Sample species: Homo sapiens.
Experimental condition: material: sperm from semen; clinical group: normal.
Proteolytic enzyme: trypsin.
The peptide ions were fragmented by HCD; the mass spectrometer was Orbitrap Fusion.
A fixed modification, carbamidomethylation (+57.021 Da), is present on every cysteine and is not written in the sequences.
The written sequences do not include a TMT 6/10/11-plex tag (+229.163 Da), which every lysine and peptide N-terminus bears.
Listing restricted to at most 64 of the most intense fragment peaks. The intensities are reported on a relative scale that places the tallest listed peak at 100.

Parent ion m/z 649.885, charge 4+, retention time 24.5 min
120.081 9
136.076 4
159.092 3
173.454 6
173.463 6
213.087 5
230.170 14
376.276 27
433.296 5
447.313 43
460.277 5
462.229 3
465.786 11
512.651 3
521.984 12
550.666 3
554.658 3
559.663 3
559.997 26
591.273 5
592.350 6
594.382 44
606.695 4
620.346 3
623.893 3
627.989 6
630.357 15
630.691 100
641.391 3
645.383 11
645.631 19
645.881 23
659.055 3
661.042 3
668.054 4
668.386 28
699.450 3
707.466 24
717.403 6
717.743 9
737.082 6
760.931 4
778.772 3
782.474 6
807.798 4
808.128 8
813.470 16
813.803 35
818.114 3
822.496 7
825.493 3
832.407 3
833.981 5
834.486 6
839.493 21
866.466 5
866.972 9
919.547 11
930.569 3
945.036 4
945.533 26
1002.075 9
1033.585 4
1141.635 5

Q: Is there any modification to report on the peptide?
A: The answer is no.

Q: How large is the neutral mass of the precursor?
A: The calculation (m/z − 1.00728) × 4 returns 2595.511 Da.

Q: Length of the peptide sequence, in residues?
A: 14 residues long.

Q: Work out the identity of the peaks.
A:
| m/z | ion |
|---|---|
| 630.691 | b10³⁺ |
| 594.382 | y3 |
| 447.313 | y2 |
| 668.386 | b11³⁺ |
| 376.276 | y1 |
| 945.533 | b10²⁺ |
| 559.997 | b8³⁺ |
| 707.466 | y4 |
| 645.881 | p-NH3⁴⁺+i |
| 839.493 | b8²⁺ |
| 645.631 | p-NH3⁴⁺ |
| 230.170 | whole tag |
| 521.984 | b7³⁺ |
| 919.547 | y6 |
| 645.383 | p-H2O⁴⁺ |
| 465.786 | b4²⁺ |
| 120.081 | imm(F) |
| 717.743 | b12³⁺+i |
| 1002.075 | b11²⁺ |
| 822.496 | y5 |
| 782.474 | b7²⁺ |
| 834.486 | y10²⁺+i |
| 592.350 | b9³⁺ |
| 717.403 | b12³⁺ |
| 833.981 | y10²⁺ |
| 213.087 | internal PD |
| 460.277 | y6²⁺ |
| 1033.585 | y7 |
| 930.569 | b4 |

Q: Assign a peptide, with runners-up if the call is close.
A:
- VKEDKFENPDLFAK: secure, 99%

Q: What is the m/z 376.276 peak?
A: The peak at m/z 376.276 belongs to y1, i.e. the last residue (K), charge 1+.

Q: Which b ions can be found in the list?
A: b4, b7, b8, b9, b10, b11 and b12.

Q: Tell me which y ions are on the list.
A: y1, y2, y3, y4, y5, y6, y7 and y10.

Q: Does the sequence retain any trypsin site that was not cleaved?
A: Cleavage was missed after K2 and K5, for a total of 2.